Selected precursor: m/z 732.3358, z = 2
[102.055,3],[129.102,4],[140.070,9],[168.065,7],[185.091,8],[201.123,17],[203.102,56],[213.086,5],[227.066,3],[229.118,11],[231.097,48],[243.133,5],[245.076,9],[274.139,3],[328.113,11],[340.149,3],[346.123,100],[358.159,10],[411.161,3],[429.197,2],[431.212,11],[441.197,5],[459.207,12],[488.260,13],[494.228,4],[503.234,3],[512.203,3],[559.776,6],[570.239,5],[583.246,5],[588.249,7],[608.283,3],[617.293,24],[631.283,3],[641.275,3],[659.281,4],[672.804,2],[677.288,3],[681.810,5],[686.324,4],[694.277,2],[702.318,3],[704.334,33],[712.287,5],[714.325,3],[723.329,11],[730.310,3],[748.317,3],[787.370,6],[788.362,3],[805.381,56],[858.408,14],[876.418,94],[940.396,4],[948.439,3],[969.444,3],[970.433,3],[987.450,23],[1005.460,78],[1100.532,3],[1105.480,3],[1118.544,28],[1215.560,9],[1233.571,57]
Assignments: 488.260 [y3 +H[Carbamidomethyl]FK], 704.334 [y5 +SE], 805.381 [y6 +T], 876.418 [y7 +A], 1005.460 [y8 +E], 503.234 [y8^2+], 1118.544 [y9 +L], 559.776 [y9^2+], 1233.571 [y10 +D], 681.810 [y11^2+ +E], 231.097 [b2 +TE], 346.123 [b3 +D], 459.207 [b4 +L], 588.249 [b5 +E], 659.281 [b6 +A], 129.102 [y1-18], 686.324 [y5-18], 787.370 [y6-18], 788.362 [y6-17], 858.408 [y7-18], 987.450 [y8-18], 494.228 [y8-18^2+], 1100.532 [y9-18], 1215.560 [y10-18], 608.283 [y10-18^2+], 672.804 [y11-18^2+], 213.086 [b2-18], 328.113 [b3-18], 441.197 [b4-18], 570.239 [b5-18], 641.275 [b6-18], 203.102 [a2], 431.212 [a4], 723.329 [prec-18^2+], 201.123 [DL-28 internal], 227.066 [ED-18 internal], 229.118 [DL internal], 243.133 [LE internal], 245.076 [ED internal], 340.149 [EDL-18 internal], 358.159 [EDL internal], 411.161 [SEH[Carbamidomethyl] internal], 429.197 [DLEA internal], 102.055 [imm. E]
Leading candidate: TEDLEATSEH[Carbamidomethyl]FK (70%)

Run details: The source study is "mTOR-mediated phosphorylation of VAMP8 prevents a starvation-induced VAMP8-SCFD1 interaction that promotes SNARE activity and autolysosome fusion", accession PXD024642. Organism of origin: Homo sapiens. Peptides were generated by digestion with trypsin. Fragment spectra were generated by HCD and measured on LTQ Orbitrap.